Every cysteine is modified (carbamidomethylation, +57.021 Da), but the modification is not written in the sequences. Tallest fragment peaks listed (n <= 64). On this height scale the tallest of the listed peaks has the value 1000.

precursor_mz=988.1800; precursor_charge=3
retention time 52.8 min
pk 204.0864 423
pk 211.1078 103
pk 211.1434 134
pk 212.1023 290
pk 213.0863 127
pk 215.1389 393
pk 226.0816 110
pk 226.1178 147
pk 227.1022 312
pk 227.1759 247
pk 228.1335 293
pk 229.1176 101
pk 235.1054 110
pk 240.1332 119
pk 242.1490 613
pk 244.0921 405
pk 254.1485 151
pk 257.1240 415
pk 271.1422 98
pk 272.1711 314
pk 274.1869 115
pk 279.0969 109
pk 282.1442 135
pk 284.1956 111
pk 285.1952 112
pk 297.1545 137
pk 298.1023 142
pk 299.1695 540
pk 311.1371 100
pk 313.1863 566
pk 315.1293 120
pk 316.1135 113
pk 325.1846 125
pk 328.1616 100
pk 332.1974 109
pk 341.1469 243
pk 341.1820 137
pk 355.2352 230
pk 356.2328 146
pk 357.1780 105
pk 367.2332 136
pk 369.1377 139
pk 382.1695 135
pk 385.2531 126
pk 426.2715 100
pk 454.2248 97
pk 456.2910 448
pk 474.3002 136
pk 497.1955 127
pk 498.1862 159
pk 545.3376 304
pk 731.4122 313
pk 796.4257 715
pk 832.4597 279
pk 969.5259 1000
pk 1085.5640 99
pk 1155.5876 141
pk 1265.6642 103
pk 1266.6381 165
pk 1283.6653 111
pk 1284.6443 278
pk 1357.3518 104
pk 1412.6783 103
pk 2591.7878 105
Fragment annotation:
b2 227.1759
internal-AGQ 257.1240
internal-QAA 271.1422
y2 274.1869
internal-AED-H2O 298.1023
internal-QAV 299.1695
internal-LQA 313.1863
internal-QAD 315.1293
internal-AED 316.1135
internal-QQA 328.1616
b3 355.2352
y3-NH3 356.2328
b4 426.2715
y4-H2O 456.2910
y4 474.3002
y5 545.3376
y6 731.4122
y7 832.4597
y8 969.5259
y10 1155.5876
y11-NH3 1266.6381
y11 1283.6653
Interpretation: ILQAVQAAEDAAGQALQQADHTWATVVR as its M+1 isotope
Chance of being right: 80%
Other candidates: none of these (20%)
Neutral mass: 2961.518 Da (M+1 peak)

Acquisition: This one is from Homo sapiens. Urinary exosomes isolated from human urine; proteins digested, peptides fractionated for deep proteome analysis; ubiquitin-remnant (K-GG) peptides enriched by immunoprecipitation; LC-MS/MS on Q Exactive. Conditions of this sample: material: urinary exosomes. For digestion, trypsin was used. These are HCD spectra.